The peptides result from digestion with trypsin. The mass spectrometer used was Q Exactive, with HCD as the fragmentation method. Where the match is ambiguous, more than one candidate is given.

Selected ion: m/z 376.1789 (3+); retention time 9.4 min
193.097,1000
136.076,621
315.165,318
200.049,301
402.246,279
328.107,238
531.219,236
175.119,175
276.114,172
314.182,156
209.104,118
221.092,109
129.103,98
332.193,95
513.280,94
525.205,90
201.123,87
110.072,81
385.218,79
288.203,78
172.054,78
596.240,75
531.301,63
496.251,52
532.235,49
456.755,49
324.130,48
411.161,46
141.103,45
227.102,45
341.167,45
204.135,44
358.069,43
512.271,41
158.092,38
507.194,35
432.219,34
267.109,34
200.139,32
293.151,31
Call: AHDSNAENLR
How sure: 99%
Modifications: none
Matched intensity: 24%
Bonds covered: 8 of 9
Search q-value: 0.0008
Measured neutral mass: 1125.515 Da
Residues whose order the peaks leave open: A1-H2
Matched peaks:
* 110.072 = imm. H
* 158.092 = y1-NH3
* 175.119 = y1
* 209.104 = b2
* 288.203 = y2
* 293.151 = y5-NH3++
* 324.130 = b3
* 385.218 = y3-NH3
* 402.246 = y3
* 411.161 = b4
* 507.194 = b5-H2O
* 513.280 = y4-H2O
* 525.205 = b5
* 596.240 = b6